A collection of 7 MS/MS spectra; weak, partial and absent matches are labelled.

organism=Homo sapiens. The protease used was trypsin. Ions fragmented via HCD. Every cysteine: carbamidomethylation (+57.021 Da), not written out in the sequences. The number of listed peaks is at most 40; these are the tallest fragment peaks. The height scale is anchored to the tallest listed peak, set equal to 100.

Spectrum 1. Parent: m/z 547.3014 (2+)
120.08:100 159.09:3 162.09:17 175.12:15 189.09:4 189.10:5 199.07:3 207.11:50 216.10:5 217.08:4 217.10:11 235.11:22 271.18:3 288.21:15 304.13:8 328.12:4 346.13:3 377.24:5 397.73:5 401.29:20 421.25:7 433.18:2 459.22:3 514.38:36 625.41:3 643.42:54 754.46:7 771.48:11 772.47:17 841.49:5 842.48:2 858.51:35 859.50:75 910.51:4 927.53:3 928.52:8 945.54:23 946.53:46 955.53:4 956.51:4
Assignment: FSSQ[+0.9840]ELILR (0.95)
Calculated monoisotopic mass: 1092.5815 Da | Share of listed intensity explained: 81% | Protein's organism: Homo sapiens | Precursor neutral mass: 1092.588 Da
What each peak is: F immonium (120.08); y7 (859.50); y5 (643.42); a2 (207.11); y8 (946.53); y4 (514.38); b2 (235.11); y3 (401.29); y6 (772.47); y2 (288.21); y1 (175.12); b2-H2O (217.10); b3-H2O (304.13); y8-H2O (928.52); y7-H2O++ (421.25); y6-H2O (754.46); y7-H2O (841.49); SQ[+0.9840] internal (217.08); SQ[+0.9840]-CO internal (189.09); SQ[+0.9840]E-H2O internal (328.12); SQ[+0.9840]E internal (346.13); SQ[+0.9840]EL internal (459.22); y5-H2O (625.41); y2-NH3 (271.18); SQ[+0.9840]-H2O internal (199.07); b4-H2O (433.18)

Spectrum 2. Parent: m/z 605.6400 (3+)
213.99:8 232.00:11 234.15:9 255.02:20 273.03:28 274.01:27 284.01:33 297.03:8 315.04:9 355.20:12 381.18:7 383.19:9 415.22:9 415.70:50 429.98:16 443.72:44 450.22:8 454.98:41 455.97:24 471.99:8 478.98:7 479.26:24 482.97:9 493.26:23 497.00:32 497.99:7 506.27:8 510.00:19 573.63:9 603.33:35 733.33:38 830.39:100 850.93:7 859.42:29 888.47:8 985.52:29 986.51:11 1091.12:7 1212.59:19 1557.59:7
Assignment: PPATVHPEGVPPADSESK (0.90)
Calculated monoisotopic mass: 1813.8846 Da | Share of listed intensity explained: 52% | Protein's organism: Homo sapiens | Precursor neutral mass: 1813.898 Da
What each peak is: y8 (830.39); y8++ (415.70); b9++ (443.72); y7 (733.33); b6 (603.33); y17++ (859.42); b10 (985.52); b10++ (493.26); y12 (1212.59); y2 (234.15); b8++ (415.22); PEGV internal (383.19); y4 (450.22); PATVH internal (506.27); PPAD internal (381.18)

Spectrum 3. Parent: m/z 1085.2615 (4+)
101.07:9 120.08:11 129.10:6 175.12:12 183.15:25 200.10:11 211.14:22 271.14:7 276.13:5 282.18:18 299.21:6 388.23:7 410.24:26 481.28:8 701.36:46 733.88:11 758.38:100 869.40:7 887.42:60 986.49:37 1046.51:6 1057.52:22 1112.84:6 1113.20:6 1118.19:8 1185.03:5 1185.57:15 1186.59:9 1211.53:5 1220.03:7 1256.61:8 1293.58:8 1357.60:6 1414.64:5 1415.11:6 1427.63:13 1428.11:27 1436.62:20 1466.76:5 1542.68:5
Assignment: EMQENDASM[+15.9949]RDVVFNYLHATAFQGTPLAQAVEGPSENVR (0.50); or EM[+15.9949]QENDASMRDVVFNYLHATAFQGTPLAQAVEGPSENVR (0.40)
Protein's organism: Homo sapiens | Precursor neutral mass: 4337.017 Da
What each peak is (best match): y7 (758.38); y8 (887.42); y6 (701.36); y9 (986.49); b25-NH3++ (1428.11); PLAQ internal (410.24); PL-CO internal (183.15); y10 (1057.52); PL internal (211.14); b25++ (1436.62); PLA internal (282.18); y11 (1185.57); b25-H2O++ (1427.63); y1 (175.12); F immonium (120.08); y14++ (733.88); AQ internal (200.10); Q immonium (101.07); PLAQA internal (481.28); b30+++ (1118.19); b22++ (1293.58); y12 (1256.61); b21++ (1220.03); y8-H2O (869.40); y3 (388.23); AQA internal (271.14); b23++ (1357.60); b21-NH3++ (1211.53); y14 (1466.76); FQ internal (276.13)

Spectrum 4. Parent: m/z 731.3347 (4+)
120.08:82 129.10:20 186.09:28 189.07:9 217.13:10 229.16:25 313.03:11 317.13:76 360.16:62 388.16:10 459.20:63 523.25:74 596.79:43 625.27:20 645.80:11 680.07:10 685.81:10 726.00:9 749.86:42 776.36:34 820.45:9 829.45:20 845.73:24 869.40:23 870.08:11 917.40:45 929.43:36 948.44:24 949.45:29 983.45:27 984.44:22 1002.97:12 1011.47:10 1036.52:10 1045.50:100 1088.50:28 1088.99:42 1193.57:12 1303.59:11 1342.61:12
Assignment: MGQAGSTISNSHAQPFDFPDDNQNSKK with an M+1 precursor (0.55); or MGQAGSTISN[+0.9840]SHAQPFDFPDDNQNSKK (0.20); or MGQAGSTISNSHAQ[+0.9840]PFDFPDDNQNSKK (0.15)
Protein's organism: Homo sapiens | Precursor neutral mass: 2921.310 Da (M+1 peak)
What each peak is (best match): y9 (1045.50); F immonium (120.08); b3 (317.13); y9++ (523.25); PFD internal (360.16); y10++ (596.79); y19++ isotope (1088.99); y13++ (776.36); y8 isotope (949.45); y19++ (1088.50); GQ internal (186.09); y8 (948.44); y1-H2O (129.10); b14++ (685.81); b4 (388.16); b2 (189.07); y19+++ (726.00)

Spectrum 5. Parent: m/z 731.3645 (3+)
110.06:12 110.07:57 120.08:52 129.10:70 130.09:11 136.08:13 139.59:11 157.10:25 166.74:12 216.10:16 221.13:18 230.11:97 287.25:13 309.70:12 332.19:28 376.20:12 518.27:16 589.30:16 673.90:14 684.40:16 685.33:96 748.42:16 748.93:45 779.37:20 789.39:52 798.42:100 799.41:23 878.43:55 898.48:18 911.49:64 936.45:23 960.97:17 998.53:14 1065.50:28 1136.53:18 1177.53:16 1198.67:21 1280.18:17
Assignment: RQEEAALLSQEFAEAWGQK with an M+1 precursor (0.90)
Calculated monoisotopic mass: 2190.0705 Da | Share of listed intensity explained: 50% | Protein's organism: Homo sapiens | Precursor neutral mass: 2191.072 Da (M+1 peak)
What each peak is: b7 (798.42); b6 (685.33); y1-H2O (129.10); b8 (911.49); F immonium (120.08); y7 (789.39); y3 (332.19); y9 (1065.50); y8 (936.45); y5 (589.30); y4 (518.27); SQ internal (216.10); b9 (998.53); y1-NH3 (130.09)

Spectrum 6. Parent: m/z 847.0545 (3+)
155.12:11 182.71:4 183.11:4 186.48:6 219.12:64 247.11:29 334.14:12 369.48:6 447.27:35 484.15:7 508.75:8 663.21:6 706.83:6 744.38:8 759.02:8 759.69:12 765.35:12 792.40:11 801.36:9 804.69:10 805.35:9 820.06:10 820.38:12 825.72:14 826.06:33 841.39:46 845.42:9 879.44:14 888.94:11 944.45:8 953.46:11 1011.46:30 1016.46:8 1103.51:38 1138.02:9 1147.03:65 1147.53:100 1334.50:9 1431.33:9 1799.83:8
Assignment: M[+15.9949]VSGQDESSDKEITHSVMDSGRK (0.90)
Calculated monoisotopic mass: 2538.1326 Da | Share of listed intensity explained: 73% | Protein's organism: Homo sapiens | Precursor neutral mass: 2538.142 Da
What each peak is: y21++ isotope (1147.53); y21++ (1147.03); a2 (219.12); parent-NH3+++ (841.39); y20++ (1103.51); y4 (447.27); parent-CH4SO+++ isotope (826.06); b2 (247.11); y8 (879.44); parent-CH4SO+++ (825.72); b3 (334.14); y7 (792.40); y17++ (953.46); y16++ (888.94); y21-H2O++ (1138.02); y15++ (845.42); y13++ (744.38); y17-H2O++ (944.45); y9++ (508.75); b2-CH4SO (183.11)

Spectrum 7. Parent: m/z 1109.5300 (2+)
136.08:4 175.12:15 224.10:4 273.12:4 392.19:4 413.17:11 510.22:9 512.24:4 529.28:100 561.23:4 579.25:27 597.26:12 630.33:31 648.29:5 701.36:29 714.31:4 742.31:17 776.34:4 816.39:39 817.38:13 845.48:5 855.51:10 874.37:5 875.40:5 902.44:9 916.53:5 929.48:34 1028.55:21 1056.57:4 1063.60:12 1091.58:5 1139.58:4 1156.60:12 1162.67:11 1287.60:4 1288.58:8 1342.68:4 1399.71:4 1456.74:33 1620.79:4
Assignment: [+42.0106]-SDLGPSYGGWQVLDATPQER (0.99)
Calculated monoisotopic mass: 2217.0338 Da | Share of listed intensity explained: 65% | Protein's organism: Homo sapiens | Precursor neutral mass: 2217.045 Da
What each peak is: y4 (529.28); y7 (816.39); y8 (929.48); y13 (1456.74); y5 (630.33); y6 (701.36); y9 (1028.55); y1 (175.12); y10 (1156.60); y16++ (902.44); PSYGGW internal (648.29); Y immonium (136.08); y12 (1399.71); y11 (1342.68); y10-NH3 (1139.58); b5 (512.24)